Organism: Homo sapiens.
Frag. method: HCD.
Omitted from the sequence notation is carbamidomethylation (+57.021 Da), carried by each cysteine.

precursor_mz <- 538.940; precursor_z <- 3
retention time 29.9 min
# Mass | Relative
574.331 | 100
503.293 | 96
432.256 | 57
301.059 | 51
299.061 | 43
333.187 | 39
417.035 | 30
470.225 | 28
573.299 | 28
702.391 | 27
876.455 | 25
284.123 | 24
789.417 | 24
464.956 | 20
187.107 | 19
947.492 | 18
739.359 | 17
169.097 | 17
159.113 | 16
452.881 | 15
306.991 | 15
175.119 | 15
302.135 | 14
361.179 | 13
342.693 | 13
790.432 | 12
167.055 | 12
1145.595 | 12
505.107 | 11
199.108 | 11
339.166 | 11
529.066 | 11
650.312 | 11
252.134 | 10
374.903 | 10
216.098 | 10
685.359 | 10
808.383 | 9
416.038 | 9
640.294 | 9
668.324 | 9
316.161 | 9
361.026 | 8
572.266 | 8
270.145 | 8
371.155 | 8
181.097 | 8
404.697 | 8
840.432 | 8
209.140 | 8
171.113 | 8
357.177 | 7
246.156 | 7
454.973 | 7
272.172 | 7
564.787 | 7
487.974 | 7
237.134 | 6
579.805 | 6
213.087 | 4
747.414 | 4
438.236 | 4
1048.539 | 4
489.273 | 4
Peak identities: 175.119 y1 +R, 246.156 y2 +A, 333.187 y3 +S, 432.256 y4 +V, 503.293 y5 +A, 574.331 y6 +A, 702.391 y7 +Q, 789.417 y8 +S, 876.455 y9 +S, 947.492 y10 +A, 1048.539 y11 +T, 1145.595 y12 +P, 573.299 y12(2+), 187.107 b2 +VS, 302.135 b3 +D, 470.225 b5 +PA, 668.324 b7 +PT, 739.359 b8 +A, 316.161 y3-NH3, 685.359 y7-NH3, 342.693 y7-H2O(2+), 564.787 y12-NH3(2+), 169.097 b2-H2O, 284.123 b3-H2O, 650.312 b7-H2O, 808.383 b9-H2O, 159.113 a2, 171.113 int. AV, 181.097 int. PT-H2O, 199.108 int. PT, 213.087 int. DP, 216.098 int. SQ, 252.134 int. APT-H2O, 270.145 int. APT, 357.177 int. PTAS, 371.155 int. SDPA, 438.236 int. PAPTA, 572.266 int. PTASSQ
Hits: {"VSDPAPTASSQAAVSAR": "99%"}
Modified residues: none | From protein: Syntaxin-binding protein 2 (STXBP2, Q15833) | Residues: 499-515 | Neutral mass: 1613.798 Da